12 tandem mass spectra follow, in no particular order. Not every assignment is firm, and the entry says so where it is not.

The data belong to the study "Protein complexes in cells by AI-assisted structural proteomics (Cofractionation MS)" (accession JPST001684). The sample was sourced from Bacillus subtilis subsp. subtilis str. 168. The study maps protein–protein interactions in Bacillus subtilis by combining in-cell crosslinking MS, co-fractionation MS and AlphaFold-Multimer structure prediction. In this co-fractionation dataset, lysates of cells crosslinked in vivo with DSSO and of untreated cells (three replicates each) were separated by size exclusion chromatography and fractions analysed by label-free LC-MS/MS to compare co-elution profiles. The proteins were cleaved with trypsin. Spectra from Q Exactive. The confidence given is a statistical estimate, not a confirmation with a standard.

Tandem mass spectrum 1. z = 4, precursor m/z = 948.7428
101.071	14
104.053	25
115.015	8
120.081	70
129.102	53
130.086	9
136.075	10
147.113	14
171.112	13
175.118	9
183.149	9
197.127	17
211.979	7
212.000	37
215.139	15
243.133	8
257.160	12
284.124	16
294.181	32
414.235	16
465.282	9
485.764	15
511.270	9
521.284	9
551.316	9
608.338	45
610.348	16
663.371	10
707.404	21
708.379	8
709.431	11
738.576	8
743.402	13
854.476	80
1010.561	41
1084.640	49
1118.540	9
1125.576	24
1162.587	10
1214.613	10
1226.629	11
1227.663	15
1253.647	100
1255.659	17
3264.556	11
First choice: DGKLPVVNFAAGGVATPADAALMMQLGADGVFVGSGIFK (0.90)
Theoretical neutral mass: 3790.9426 Da | Bonds covered: 16 of 38 | Observed mass: 3790.942 Da | Residues whose order the peaks leave open: D1-L4, P5-V6, N8-F9, A11-G13, A15-L26, G27-A28, G30-V31, S35-I37
Peak assignments: 1253.647 = y13; 854.476 = y8; 120.081 = imm(F); 129.102 = y1-H2O; 608.338 = y6; 1010.561 = y10; 294.181 = y2; 104.053 = imm(M); 1125.576 = y11; 707.404 = y7; 197.127 = int. PV; 414.235 = b4; 610.348 = b6; 284.124 = b3-NH3; 485.764 = b9^2; 101.071 = imm(Q); 147.113 = y1; 171.112 = int. VA; 709.431 = b7; 1226.629 = b13; 663.371 = b14^2; 130.086 = y1-NH3; 551.316 = y5; 521.284 = b10^2

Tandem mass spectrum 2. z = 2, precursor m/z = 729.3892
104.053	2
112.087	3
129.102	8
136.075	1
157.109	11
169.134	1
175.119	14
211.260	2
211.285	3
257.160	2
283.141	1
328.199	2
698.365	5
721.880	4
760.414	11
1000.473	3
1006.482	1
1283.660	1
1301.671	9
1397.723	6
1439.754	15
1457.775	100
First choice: RPVVMDNGMIAVR (0.90)
Theoretical neutral mass: 1456.7643 Da | Bonds covered: 5 of 12 | Observed mass: 1456.764 Da | Residues whose order the peaks leave open: P2-V4, M5-D6, N7-M9, I10-V12
Peak assignments: 1457.775 = p; 175.119 = y1; 157.109 = y1-H2O; 760.414 = y7; 1301.671 = y12; 698.365 = b6; 1000.473 = b9; 112.087 = imm(R-NH3); 257.160 = y2-NH3; 328.199 = y3-NH3; 104.053 = imm(M); 1006.482 = y9; 1283.660 = b12

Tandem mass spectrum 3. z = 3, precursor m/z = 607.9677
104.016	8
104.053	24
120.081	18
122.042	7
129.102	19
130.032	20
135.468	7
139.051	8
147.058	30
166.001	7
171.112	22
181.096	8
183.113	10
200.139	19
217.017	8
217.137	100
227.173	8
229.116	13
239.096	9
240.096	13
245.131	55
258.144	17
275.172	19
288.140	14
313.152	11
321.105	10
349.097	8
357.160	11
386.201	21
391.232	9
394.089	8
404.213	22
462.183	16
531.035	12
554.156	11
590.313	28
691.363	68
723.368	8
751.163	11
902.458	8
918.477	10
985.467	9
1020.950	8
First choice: MLIC[+71.0371]C[+71.0371]PTNITSVEQK (0.90)
Observed mass: 1820.881 Da
Peak assignments: 217.137 = a2; 691.363 = y6; 245.131 = b2; 590.313 = y5; 104.053 = imm(M); 404.213 = y3; 386.201 = y3-H2O; 275.172 = y2; 129.102 = y1-H2O; 258.144 = y2-NH3; 462.183 = int. IC[+71.0371]C[+71.0371]; 288.140 = int. IC[+71.0371]; 229.116 = int. VE; 313.152 = int. PTN; 321.105 = int. C[+71.0371]C[+71.0371]-CO; 918.477 = y8; 349.097 = int. C[+71.0371]C[+71.0371]; 227.173 = int. LI

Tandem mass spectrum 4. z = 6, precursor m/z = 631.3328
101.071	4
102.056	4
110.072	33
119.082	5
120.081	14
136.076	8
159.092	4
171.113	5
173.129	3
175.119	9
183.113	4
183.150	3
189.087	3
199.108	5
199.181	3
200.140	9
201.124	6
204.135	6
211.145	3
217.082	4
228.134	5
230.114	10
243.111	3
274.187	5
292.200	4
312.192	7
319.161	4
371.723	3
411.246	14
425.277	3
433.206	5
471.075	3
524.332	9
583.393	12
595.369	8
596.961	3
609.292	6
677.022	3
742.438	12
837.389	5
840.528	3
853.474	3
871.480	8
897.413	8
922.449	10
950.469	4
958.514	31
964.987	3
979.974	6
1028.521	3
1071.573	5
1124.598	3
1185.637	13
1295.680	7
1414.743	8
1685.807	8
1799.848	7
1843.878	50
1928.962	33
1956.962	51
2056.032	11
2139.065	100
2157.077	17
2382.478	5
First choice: DRVYFSEVSPRPHDTGLVTLVTQNLSEFALHVR (0.99)
Theoretical neutral mass: 3781.9540 Da | Bonds covered: 16 of 32 | Observed mass: 3781.953 Da | Residues whose order the peaks leave open: D1-E7, V8-D14, T15-G16, L20-V21, T22-Q23, N24-L25
Peak assignments: 2139.065 = b19-H2O; 1956.962 = b17; 1843.878 = b16; 1928.962 = a17; 110.072 = imm(H); 958.514 = y8; 2157.077 = b19; 411.246 = y3; 120.081 = imm(F); 1185.637 = y10; 742.438 = y6; 2056.032 = b18; 922.449 = b16^2; 230.114 = int. TQ; 175.119 = y1; 524.332 = y4; 200.140 = int. NL-CO; 1414.743 = y12; 595.369 = y5; 871.480 = y7; 1685.807 = b14; 897.413 = b7; 136.076 = imm(Y); 1295.680 = y11-H2O; 201.124 = int. VT; 274.187 = y2; 171.113 = int. GL; 228.134 = int. NL; 183.113 = int. VT-H2O; 102.056 = imm(E); 217.082 = int. SE; 101.071 = imm(Q); 853.474 = y7-H2O; 1028.521 = b18^2; 189.087 = int. SE-CO; 371.723 = y6^2; 243.111 = int. QN; 173.129 = int. VT-CO

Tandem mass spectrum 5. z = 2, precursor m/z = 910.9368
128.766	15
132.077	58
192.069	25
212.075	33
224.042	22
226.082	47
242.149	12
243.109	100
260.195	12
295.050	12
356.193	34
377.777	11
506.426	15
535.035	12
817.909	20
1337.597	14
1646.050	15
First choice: NQLQDELDQTNFDLK (0.90)
Theoretical neutral mass: 1819.8588 Da | Bonds covered: 4 of 14 | Observed mass: 1819.859 Da | Residues whose order the peaks leave open: N1-Q2, D5-D13, L14-K15
Peak assignments: 243.109 = b2; 226.082 = b2-NH3; 356.193 = b3; 1337.597 = y11; 260.195 = y2; 242.149 = int. QL

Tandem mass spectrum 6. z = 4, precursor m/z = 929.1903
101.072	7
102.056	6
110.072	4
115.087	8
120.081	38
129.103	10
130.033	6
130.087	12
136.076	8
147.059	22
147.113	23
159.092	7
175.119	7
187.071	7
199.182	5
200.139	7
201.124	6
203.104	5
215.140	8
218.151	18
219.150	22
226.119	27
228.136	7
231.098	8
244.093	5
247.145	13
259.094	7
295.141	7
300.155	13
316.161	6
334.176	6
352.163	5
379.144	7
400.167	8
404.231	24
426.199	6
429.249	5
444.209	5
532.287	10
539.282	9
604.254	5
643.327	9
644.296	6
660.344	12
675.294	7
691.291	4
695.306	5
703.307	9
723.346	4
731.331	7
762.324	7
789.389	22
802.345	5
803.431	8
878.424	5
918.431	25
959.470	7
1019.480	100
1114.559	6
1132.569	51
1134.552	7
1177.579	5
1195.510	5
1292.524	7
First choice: FVSLDQLC[+71.0371]LSPQC[+71.0371]GFASTEEGNLLTEEQQWAK (0.90)
Observed mass: 3712.732 Da
Peak assignments: 1019.480 = y8; 1132.569 = y9; 120.081 = imm(F); 226.119 = int. PQ; 918.431 = y7; 404.231 = y3; 147.113 = y1; 789.389 = y6; 219.150 = a2; 218.151 = y2; 247.145 = b2; 660.344 = y5; 130.087 = y1-NH3; 129.103 = y1-H2O; 532.287 = y4; 643.327 = y5-NH3; 803.431 = b7; 400.167 = int. PQC[+71.0371]; 231.098 = int. TE; 215.140 = int. LT; 187.071 = int. EG; 379.144 = int. C[+71.0371]GF; 228.136 = int. NL; 200.139 = y2-H2O; 959.470 = b8-H2O; 259.094 = int. EE; 101.072 = imm(Q); 159.092 = imm(W); 675.294 = int. PQC[+71.0371]GFA; 102.056 = imm(E); 201.124 = y2-NH3; 334.176 = b3; 1114.559 = y9-H2O; 429.249 = b4-H2O; 444.209 = int. SLDQ; 604.254 = int. PQC[+71.0371]GF; 244.093 = int. DQ; 203.104 = int. TE-CO

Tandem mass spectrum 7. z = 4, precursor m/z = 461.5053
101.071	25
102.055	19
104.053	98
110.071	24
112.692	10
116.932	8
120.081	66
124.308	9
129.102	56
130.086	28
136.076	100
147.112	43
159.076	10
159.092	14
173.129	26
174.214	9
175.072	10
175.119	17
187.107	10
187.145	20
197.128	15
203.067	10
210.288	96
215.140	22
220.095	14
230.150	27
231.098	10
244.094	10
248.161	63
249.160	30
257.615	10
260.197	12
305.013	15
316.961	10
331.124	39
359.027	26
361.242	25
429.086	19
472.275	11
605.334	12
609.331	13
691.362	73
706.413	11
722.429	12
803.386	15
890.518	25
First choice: KHLTEIVSLMSDQLTK (0.90)
Theoretical neutral mass: 1841.9921 Da | Bonds covered: 6 of 15 | Observed mass: 1841.992 Da | Residues whose order the peaks leave open: K1-E5, V7-M10, S11-Q13
Peak assignments: 104.053 = imm(M); 691.362 = y6; 248.161 = y2; 129.102 = y1-H2O; 147.112 = y1; 331.124 = int. SDQ; 130.086 = y1-NH3; 230.150 = y2-H2O; 101.071 = imm(Q); 890.518 = b8-H2O; 361.242 = y3; 110.071 = imm(H); 102.055 = imm(E); 609.331 = b5; 722.429 = b6; 472.275 = y4-NH3

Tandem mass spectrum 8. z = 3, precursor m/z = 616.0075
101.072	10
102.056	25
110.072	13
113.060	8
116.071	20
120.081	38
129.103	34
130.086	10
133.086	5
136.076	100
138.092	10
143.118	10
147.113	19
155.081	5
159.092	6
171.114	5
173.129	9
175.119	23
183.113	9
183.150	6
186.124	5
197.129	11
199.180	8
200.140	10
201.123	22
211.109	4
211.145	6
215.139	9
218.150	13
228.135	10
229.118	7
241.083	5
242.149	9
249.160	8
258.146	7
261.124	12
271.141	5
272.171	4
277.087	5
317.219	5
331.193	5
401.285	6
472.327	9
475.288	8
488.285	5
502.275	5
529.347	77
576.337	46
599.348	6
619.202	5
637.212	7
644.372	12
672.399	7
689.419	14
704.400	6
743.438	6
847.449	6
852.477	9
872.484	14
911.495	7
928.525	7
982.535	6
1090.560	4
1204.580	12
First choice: LNTYAQLAVEVGVNVQK (0.90)
Theoretical neutral mass: 1844.9996 Da | Bonds covered: 7 of 16 | Observed mass: 1845.001 Da | Residues whose order the peaks leave open: L1-N2, T3-V9, G12-V13, N14-V15
Peak assignments: 136.076 = imm(Y); 129.103 = y1-H2O; 102.056 = imm(E); 147.113 = y1; 872.484 = y8; 644.372 = y6; 101.072 = imm(Q); 138.092 = y2^2; 200.140 = a2; 228.135 = b2; 130.086 = y1-NH3; 258.146 = y2-NH3; 743.438 = y7; 488.285 = y4; 271.141 = int. GVN; 211.109 = b2-NH3

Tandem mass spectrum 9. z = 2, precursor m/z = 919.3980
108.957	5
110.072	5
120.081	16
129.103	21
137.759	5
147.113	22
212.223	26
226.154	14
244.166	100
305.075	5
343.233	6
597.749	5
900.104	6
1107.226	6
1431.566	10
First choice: GTFTMHM[Oxidation]DHYEEVPK (0.30); or GTFTM[Oxidation]HMDHYEEVPK (0.25); or none of these (0.45)
Observed mass: 1836.781 Da
Peak assignments, taking the likeliest candidate: 244.166 = y2; 147.113 = y1; 129.103 = y1-H2O; 120.081 = imm(F); 226.154 = y2-H2O; 1431.566 = b12-CH4SO; 343.233 = y3; 110.072 = imm(H)

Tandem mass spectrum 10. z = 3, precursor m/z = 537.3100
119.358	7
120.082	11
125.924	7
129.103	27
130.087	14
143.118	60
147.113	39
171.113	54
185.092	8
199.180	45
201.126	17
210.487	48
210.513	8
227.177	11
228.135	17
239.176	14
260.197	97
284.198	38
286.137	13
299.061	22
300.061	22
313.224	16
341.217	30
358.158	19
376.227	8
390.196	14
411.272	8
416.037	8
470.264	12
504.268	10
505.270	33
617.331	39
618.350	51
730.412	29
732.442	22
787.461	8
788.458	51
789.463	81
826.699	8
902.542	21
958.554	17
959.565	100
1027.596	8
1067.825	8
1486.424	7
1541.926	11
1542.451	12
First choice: LLDLGAPSIIVQNEK (0.90)
Theoretical neutral mass: 1608.9087 Da | Bonds covered: 6 of 14 | Observed mass: 1608.908 Da | Residues whose order the peaks leave open: D3-A6, P7-I9, V11-Q12, N13-E14
Peak assignments: 199.180 = a2; 147.113 = y1; 617.331 = y5; 730.412 = y6; 129.103 = y1-H2O; 130.087 = y1-NH3; 390.196 = y3; 227.177 = b2; 1027.596 = y9

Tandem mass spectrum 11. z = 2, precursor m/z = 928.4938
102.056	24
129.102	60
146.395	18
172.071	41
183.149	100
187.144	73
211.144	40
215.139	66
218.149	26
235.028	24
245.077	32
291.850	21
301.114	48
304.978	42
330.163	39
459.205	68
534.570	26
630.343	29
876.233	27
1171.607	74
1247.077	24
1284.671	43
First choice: TLDEIINELNAVNLER (0.90)
Theoretical neutral mass: 1854.9687 Da | Bonds covered: 6 of 15 | Observed mass: 1854.973 Da | Residues whose order the peaks leave open: T1-L2, N7-A11, V12-R16
Peak assignments: 1171.607 = y10; 187.144 = a2; 459.205 = b4; 215.139 = b2; 1284.671 = y11; 330.163 = b3; 630.343 = y5; 102.056 = imm(E)

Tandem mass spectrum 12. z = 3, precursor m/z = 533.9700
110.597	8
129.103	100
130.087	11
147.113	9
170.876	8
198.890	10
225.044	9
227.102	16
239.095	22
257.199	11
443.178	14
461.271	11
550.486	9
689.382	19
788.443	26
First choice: KKPEDTIVDIKGEK (0.90)
Theoretical neutral mass: 1598.8879 Da | Bonds covered: 5 of 13 | Observed mass: 1598.888 Da | Residues whose order the peaks leave open: P3-I7, D9-I10, K11-E13
Peak assignments: 129.103 = b2^2; 788.443 = y7; 689.382 = y6; 227.102 = int. PE; 443.178 = int. PEDT; 461.271 = y4; 257.199 = b2; 130.087 = y1-NH3; 147.113 = y1